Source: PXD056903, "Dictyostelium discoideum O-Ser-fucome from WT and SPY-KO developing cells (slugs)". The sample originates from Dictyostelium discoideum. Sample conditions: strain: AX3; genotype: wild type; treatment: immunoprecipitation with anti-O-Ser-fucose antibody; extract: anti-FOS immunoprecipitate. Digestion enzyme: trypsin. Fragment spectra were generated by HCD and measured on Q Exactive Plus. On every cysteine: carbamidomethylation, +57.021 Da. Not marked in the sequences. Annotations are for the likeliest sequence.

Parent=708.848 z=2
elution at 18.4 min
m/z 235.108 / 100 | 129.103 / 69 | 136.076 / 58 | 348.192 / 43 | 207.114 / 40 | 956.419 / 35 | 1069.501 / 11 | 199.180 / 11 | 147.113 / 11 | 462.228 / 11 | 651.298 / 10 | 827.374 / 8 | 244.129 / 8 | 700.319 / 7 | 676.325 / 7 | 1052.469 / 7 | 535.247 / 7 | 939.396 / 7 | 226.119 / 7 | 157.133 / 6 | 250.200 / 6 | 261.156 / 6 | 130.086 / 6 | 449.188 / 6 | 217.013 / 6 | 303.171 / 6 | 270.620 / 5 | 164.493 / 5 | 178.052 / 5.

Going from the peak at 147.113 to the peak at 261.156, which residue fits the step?
Gap 114.043: asparagine (N), residue mass 114.043.

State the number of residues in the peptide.
Length: 12 residues.

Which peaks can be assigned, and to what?
  147.113 y1 +K
  261.156 y2 +N
  462.228 y4 +SN
  827.374 y7 +NNH
  956.419 y8 +E
  1069.501 y9 +I
  235.108 b2 +YA
  348.192 b3 +L
  129.103 y1-H2O
  130.086 y1-NH3
  244.129 y2-NH3
  939.396 y8-NH3
  1052.469 y9-NH3
  207.114 a2
  136.076 immonium Y

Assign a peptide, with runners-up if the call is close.
YALIENNHSNNK (prob. 99%)